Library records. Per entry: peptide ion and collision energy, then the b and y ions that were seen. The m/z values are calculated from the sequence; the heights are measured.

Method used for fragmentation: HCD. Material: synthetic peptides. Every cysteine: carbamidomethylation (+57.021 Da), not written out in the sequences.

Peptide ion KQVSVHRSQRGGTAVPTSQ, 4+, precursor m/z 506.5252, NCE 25
* 147.076|44 = y1
* 234.108|35 = y2
* 335.156|1 = y3
* 432.209|7 = y4
* 487.257|2 = y10++
* 498.275|6 = b14+++
* 531.297|77 = b15+++
* 563.648|11 = b16+++
* 597.331|100 = b17+++
* 626.342|46 = b18+++
* 632.333|1 = y18+++
* 632.355|1 = b11++
* 746.908|3 = b14++
* 796.442|40 = b15++
* 895.493|3 = b17++

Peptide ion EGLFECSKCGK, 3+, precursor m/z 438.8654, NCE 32
* 147.113|11 = y1
* 187.071|6 = b2
* 204.134|14 = y2
* 246.634|1 = y4++
* 290.150|6 = y5++
* 300.155|1 = b3
* 364.165|43 = y3
* 370.165|54 = y6++
* 434.686|44 = y7++
* 476.216|1 = b8++
* 492.260|16 = y4
* 508.220|100 = y8++
* 556.231|1 = b9++
* 564.762|5 = y9++
* 579.292|43 = y5
* 739.323|63 = y6
* 868.365|23 = y7
* 1015.434|4 = y8

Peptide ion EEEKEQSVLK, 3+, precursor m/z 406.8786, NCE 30
* 147.113|100 = y1
* 180.136|2 = y3++
* 223.652|1 = y4++
* 259.092|1 = b2
* 260.197|94 = y2
* 359.265|22 = y3
* 416.250|25 = y7++
* 446.297|53 = y4
* 480.772|7 = y8++
* 574.356|10 = y5
* 645.273|5 = b5
* 703.398|27 = y6

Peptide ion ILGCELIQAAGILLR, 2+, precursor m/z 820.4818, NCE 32
* 175.119|23 = y1
* 227.175|31 = b2
* 284.197|12 = b3
* 288.203|8 = y2
* 401.287|18 = y3
* 444.228|5 = b4
* 514.371|3 = y4
* 571.393|28 = y5
* 573.270|29 = b5
* 642.430|34 = y6
* 686.354|15 = b6
* 713.467|52 = y7
* 799.438|3 = b7
* 841.525|100 = y8
* 954.609|72 = y9
* 1067.693|36 = y10
* 1196.736|24 = y11
* 1356.767|6 = y12
* 1413.788|41 = y13

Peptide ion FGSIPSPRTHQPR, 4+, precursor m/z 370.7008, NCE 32
* 175.119|18 = y1
* 205.097|4 = b2
* 272.172|8 = y2
* 292.129|3 = b3
* 359.197|7 = y9+++
* 400.230|4 = y3
* 446.249|27 = y7++
* 472.253|1 = b9++
* 489.765|23 = y8++
* 537.289|2 = y4
* 538.291|100 = y9++
* 594.833|4 = y10++
* 638.337|5 = y5

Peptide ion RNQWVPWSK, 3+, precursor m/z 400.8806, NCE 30
* 147.113|13 = y1
* 200.109|2 = b3++
* 234.145|36 = y2
* 259.142|17 = y4++
* 271.151|17 = b2
* 293.148|12 = b4++
* 399.210|76 = b3
* 420.224|26 = y3
* 517.277|100 = y4
* 585.289|76 = b4
* 684.358|6 = b5